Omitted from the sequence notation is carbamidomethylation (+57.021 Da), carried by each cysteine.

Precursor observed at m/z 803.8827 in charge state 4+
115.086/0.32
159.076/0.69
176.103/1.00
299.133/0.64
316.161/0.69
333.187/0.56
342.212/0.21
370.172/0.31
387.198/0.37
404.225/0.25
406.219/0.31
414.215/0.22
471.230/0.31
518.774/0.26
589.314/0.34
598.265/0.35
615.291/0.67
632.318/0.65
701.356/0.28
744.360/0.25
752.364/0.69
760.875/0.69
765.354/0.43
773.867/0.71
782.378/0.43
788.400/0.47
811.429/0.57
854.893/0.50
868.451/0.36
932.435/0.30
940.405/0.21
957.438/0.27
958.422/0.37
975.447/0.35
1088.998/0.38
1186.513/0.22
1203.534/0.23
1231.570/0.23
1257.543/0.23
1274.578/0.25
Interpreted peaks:
811.429 → y8
406.219 → y8(2+)
868.451 → y9 +G
518.774 → y11(2+) +PA
471.230 → b5
854.893 → b19(2+)
1088.998 → b25(2+)
744.360 → y17-17(2+)
159.076 → a2
299.133 → GP[Oxidation]Q internal
ID: GERGAP[Oxidation]GEKGEGGP[Oxidation]P[Oxidation]GVAGPP[Oxidation]GGSGPAGPP[Oxidation]GP[Oxidation]QGVK - 15%; else GERGAP[Oxidation]GEKGEGGP[Oxidation]P[Oxidation]GVAGPP[Oxidation]GGSGPAGP[Oxidation]P[Oxidation]GPQGVK - 15%
Same sequence; the site is what is uncertain.

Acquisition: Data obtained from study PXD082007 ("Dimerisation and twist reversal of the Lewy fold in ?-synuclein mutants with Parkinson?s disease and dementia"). Species of origin: Homo sapiens. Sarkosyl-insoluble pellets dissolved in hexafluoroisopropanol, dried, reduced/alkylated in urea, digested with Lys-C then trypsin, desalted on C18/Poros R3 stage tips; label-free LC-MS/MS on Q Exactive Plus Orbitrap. Sample conditions: material: brain; extract: sarkosyl-insoluble fraction; method: label-free LC-MS/MS, Q Exactive Plus. Protease for the digest: trypsin. Note that fragmentation was by HCD.